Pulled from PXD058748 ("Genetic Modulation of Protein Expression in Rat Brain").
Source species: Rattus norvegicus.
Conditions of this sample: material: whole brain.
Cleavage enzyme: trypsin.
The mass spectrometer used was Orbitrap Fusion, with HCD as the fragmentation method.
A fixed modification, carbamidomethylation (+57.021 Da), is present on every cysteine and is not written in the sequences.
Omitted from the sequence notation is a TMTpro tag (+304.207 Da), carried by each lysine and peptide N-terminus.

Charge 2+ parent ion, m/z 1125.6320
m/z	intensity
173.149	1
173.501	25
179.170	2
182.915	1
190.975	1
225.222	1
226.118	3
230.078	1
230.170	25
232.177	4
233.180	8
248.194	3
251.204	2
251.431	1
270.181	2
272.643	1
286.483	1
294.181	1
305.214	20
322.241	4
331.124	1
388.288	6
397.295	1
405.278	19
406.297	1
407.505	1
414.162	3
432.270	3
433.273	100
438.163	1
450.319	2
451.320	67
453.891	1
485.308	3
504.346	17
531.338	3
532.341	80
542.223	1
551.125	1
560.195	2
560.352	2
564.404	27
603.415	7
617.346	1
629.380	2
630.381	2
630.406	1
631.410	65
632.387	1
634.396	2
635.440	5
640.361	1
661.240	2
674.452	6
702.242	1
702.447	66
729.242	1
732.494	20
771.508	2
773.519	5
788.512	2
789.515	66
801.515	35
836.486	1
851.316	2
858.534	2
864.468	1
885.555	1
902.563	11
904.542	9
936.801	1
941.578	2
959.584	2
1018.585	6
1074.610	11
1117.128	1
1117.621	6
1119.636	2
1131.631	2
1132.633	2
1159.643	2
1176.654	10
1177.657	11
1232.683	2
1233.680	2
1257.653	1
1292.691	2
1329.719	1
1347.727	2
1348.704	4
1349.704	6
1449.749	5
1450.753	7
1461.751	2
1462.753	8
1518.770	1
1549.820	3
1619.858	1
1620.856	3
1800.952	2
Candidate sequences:
1) QVVAVTGDGTNDGPALK - 99%
Modifications: only the fixed ones; Chemical formula: C85[13C]14H166N22[15N]4O32; Error: -0.8 ppm; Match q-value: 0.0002
Ion assignments: y1+ = 451.320, y2+ = 564.404, y3+ = 635.440, y4+ = 732.494, y5+ = 789.515, y6+ = 904.542, y7+ = 1018.585, y8+ = 1119.636, y9+ = 1176.654, y11+ = 1348.704, y12+ = 1449.749, y14+ = 1619.858, b1+ = 433.273, b2+ = 532.341, b3+ = 631.410, b4+ = 702.447, b5+ = 801.515, b6+ = 902.563, b7+ = 959.584, b8+ = 1074.610, b9+ = 1131.631, b10+ = 1232.683, b12+ = 1461.751, b13+ = 1518.770, y16-NH3+ = 1800.952, b7-H2O+ = 941.578, a1+ = 405.278, a2+ = 504.346, a3+ = 603.415, a4+ = 674.452, a5+ = 773.519, precursor-NH3++ = 1117.128, int(GPA) = 226.118, int(ND) = 230.078, int(VVA) = 270.181, int(TND) = 331.124, intact tag = 305.214, b9+ iso1 = 1132.633, y9+ iso1 = 1177.657, b10+ iso1 = 1233.680, y11+ iso1 = 1349.704, y12+ iso1 = 1450.753